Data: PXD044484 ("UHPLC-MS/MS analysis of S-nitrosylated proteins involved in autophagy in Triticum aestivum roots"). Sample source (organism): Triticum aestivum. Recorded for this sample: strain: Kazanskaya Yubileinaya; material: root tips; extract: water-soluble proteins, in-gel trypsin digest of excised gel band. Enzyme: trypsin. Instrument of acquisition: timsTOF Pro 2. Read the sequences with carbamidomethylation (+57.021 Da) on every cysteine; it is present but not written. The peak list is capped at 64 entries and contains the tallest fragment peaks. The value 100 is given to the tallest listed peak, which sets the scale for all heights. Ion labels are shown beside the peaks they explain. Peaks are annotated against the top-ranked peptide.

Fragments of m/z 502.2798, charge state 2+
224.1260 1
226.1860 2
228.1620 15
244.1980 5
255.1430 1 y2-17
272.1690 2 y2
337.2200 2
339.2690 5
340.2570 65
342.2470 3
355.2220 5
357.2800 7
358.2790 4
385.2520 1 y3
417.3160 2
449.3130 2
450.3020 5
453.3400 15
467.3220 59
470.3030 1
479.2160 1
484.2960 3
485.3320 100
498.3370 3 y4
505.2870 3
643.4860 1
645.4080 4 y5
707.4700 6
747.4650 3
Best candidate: AGETFLIPR (confidence 90%)
Error: -4.8 ppm | Matched intensity: 3% | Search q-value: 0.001 | Neutral mass: 1002.545 Da | Order taken from the database: A1-T4, P8-R9